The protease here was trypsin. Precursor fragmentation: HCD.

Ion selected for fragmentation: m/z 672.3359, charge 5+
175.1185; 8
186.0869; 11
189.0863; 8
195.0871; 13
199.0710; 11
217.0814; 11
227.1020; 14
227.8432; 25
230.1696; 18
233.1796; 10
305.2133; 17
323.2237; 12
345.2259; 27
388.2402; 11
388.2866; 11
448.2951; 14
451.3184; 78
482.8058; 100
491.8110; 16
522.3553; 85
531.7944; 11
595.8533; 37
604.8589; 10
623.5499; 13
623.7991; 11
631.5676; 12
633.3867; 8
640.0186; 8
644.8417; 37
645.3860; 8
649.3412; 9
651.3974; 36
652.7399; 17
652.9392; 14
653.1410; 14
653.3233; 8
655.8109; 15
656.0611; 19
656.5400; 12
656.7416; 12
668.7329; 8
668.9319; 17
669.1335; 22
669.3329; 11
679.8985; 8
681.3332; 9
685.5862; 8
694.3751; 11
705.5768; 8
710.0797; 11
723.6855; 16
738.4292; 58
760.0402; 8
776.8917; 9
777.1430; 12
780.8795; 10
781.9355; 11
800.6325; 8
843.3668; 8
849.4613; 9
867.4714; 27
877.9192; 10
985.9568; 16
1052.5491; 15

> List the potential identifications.
#1 (tmtpro)-K(tmtpro)SAS(ph)PEVSEGHENQHGQESEAK(tmtpro) 0.98

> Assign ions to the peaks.
b4-H3PO4++ at 482.8058 | y2+ at 522.3553 | y1+ at 451.3184 | y4+ at 738.4292 | b6++ at 644.8417 | b6-H3PO4++ at 595.8533 | y3+ at 651.3974 | y5+ at 867.4714 | prec-NH3^5 isotope at 669.1335 | prec-H3PO4^5 at 652.7399 | prec-NH3^5 at 668.9319 | tag ion at 305.2133 | b14+++ at 723.6855 | y15++ at 985.9568 | y7+ at 1052.5491 | int(PE) at 227.1020 | b3++ at 448.2951 | prec-H3PO4^5 isotope at 652.9392 | prec-H3PO4^5 2nd isotope at 653.1410 | int(GH) at 195.0871 | b10-H3PO4++ at 781.9355 | int(SE) at 217.0814 | int(GQ) at 186.0869 | int(SE-H2O) at 199.0710 | b4++ at 531.7944 | b7++ at 694.3751 | prec-NH3^5 2nd isotope at 669.3329 | y13++ at 877.9192 | y11++ at 780.8795 | y5-H2O+ at 849.4613 | y3-H2O+ at 633.3867 | int(SE-CO) at 189.0863 | b7-H3PO4++ at 645.3860 | prec-H2O^5 at 668.7329